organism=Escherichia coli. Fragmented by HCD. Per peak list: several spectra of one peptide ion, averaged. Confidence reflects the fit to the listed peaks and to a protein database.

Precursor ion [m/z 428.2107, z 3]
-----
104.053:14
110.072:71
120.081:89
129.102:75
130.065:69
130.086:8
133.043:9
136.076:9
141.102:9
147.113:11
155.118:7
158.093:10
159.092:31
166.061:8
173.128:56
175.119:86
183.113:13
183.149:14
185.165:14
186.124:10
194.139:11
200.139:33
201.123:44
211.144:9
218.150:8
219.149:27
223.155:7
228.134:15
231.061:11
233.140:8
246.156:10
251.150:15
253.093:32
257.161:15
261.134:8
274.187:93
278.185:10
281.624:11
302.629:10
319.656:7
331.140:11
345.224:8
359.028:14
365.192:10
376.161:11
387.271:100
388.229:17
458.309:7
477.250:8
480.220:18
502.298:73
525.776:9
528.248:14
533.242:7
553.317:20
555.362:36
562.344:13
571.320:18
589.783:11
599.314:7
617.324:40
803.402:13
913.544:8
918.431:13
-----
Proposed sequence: NIHDWN(deam)DLVR
Match probability: 99%
Close rivals: nothing close
Calculated mass: 1281.6102 Da; Bond coverage: 8 of 9; Protein: Thiosulfate-binding protein (cysP, P16700)
Fragment assignments:
387.27 y3+
274.19 y2+
175.12 y1+
502.30 y4+
110.07 H immonium
617.32 y5+
200.14 a2+
253.09 int HD
159.09 W immonium
480.22 b4+
228.13 b2+
257.16 y2-NH3+
251.15 int IH
528.25 y8++
803.40 y6+
918.43 y7+
194.14 y3++
231.06 int N(deam)D
158.09 y1-NH3+
365.19 b3+
223.16 int IH-CO
599.31 y5-H2O+